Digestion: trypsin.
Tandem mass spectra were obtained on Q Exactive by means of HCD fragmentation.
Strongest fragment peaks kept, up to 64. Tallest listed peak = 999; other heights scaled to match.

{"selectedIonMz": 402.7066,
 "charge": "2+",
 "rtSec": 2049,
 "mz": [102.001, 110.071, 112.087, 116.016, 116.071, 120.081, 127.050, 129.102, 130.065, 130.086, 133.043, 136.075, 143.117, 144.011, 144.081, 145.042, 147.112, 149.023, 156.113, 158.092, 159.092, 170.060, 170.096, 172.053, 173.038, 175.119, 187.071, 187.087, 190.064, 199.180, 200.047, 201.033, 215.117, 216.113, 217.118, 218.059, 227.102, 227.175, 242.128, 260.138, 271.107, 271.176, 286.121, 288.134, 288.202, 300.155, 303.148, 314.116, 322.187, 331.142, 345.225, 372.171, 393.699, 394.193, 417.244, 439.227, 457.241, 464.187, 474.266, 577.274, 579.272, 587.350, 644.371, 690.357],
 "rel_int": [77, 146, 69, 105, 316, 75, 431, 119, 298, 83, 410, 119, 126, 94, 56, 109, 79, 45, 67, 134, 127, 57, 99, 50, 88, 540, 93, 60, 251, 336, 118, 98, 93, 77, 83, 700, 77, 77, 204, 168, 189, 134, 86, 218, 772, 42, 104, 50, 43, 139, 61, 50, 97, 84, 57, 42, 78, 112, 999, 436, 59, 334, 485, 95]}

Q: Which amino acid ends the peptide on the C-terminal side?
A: Arginine, symbol R.

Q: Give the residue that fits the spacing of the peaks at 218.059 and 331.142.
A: The residue matching the gap of 113.083 is leucine or isoleucine (L/I), residue mass 113.084.

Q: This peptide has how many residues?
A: 7 amino acid residues.

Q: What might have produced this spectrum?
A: C(cam)GIGELR [99%]

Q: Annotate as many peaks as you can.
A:
175.119,y(1)
288.202,y(2)
417.244,y(3)
474.266,y(4)
587.350,y(5)
644.371,y(6)
218.059,b(2)
331.142,b(3)
158.092,y(1)-NH3
271.176,y(2)-NH3
457.241,y(4)-NH3
200.047,b(2)-H2O
133.043,a(1)
190.064,a(2)
303.148,a(3)
393.699,precursor-H2O++
394.193,precursor-NH3++
187.071,int. GE
300.155,int. IGE
112.087,immonium R-NH3

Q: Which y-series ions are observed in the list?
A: y1, y2, y3, y4, y5 and y6.